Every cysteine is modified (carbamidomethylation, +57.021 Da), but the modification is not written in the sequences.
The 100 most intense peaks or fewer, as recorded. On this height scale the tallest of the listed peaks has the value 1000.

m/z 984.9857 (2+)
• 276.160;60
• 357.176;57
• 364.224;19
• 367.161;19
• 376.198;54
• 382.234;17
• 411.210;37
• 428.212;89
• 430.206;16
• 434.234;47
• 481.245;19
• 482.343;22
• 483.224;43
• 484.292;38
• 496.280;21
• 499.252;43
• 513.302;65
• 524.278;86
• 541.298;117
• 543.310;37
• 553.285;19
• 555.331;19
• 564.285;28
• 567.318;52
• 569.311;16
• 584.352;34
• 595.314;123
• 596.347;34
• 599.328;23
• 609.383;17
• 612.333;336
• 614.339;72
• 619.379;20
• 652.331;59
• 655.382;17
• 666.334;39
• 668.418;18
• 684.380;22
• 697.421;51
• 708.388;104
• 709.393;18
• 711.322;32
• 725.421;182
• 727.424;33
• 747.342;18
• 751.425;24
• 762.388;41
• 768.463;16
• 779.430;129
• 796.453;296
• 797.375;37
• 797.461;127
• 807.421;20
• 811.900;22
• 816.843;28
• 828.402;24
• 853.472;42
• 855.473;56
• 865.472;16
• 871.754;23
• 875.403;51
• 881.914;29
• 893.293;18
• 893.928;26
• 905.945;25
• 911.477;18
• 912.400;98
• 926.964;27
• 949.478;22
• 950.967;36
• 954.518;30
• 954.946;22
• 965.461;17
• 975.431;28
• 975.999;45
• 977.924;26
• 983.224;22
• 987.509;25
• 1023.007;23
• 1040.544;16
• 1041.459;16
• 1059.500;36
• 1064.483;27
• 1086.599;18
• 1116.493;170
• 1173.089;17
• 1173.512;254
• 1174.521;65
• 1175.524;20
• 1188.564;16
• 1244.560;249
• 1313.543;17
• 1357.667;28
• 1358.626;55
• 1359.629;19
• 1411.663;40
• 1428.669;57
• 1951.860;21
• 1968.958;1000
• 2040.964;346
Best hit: AIENLALAGGFDSFEGTTR (confidence 99%)
Modifications: none
Calculated mass: 1967.9589 Da
Precursor error: -1.0 ppm
Intensity explained: 59%
Bonds covered: 10 of 18
Residues the ladder does not order: A1-E3, G10-F11, S13-E15, G16-R19
What each peak is:
ion	m/z
internal IEN	357.176
b4	428.212
y4	434.234
a5	513.302
b5	541.298
b6	612.333
a7	697.421
b7-17	708.388
b7-17 iso1	709.393
b7	725.421
a8	768.463
b8-17	779.430
b8	796.453
y7	797.375
b8 iso1	797.461
y16(2+)	828.402
b9	853.472
y8	912.400
b11-17	1040.544
y9-18	1041.459
y10	1116.493
y11	1173.512
y11 iso1	1174.521
y11 iso2	1175.524
y12	1244.560
y14	1428.669
precursor	1968.958

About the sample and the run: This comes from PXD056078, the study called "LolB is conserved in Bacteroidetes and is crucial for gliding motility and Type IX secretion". Sample origin: Flavobacterium johnsoniae. Outer membrane fractions of Flavobacterium johnsoniae wild type and lolA1 or lolB1 deletion strains grown in rich CYE medium were compared by label-free proteomics. The aim was to see which outer membrane proteins and lipoproteins, especially gliding and Type IX secretion components, depend on LolA1 and LolB1. The proteins underwent trypsin digestion. The experiment used timsTOF Pro as its mass spectrometer.